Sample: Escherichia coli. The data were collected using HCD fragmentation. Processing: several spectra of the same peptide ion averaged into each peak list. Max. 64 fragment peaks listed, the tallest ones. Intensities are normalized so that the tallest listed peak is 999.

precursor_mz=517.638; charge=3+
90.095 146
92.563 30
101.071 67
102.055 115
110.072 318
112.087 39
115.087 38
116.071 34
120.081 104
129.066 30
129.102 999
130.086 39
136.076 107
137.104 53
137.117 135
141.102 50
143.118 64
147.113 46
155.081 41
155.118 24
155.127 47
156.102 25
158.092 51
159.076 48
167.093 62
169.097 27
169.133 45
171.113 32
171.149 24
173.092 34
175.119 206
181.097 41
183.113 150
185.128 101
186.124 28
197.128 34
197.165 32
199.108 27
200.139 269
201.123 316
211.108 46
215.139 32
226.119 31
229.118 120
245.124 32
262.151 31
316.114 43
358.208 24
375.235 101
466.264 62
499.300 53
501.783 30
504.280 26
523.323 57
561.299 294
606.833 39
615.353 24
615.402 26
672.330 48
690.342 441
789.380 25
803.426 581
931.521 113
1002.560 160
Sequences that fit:
1. LAK(+8.01)EVAKIEGEISR (prob. 99%)
Share of listed intensity explained: 39% | Protein: Valine--tRNA ligase (valS, P07118) | Location: 892-905 | Stretches of unproven order: L1-A2, K3-V5
Annotated peaks: 175.119 = y1 +R; 262.151 = y2 +S; 375.235 = y3 +I; 504.280 = y4 +E; 561.299 = y5 +G; 690.342 = y6 +E; 803.426 = y7 +I; 931.521 = y8 +K; 466.264 = y8^2+; 1002.560 = y9 +A; 501.783 = y9^2+; 185.128 = b2 +LA; 158.092 = y1-17; 245.124 = y2-17; 358.208 = y3-17; 672.330 = y6-18; 606.833 = y11-18^2+; 316.114 = int EGE; 102.055 = E immonium; 112.087 = R-17 immonium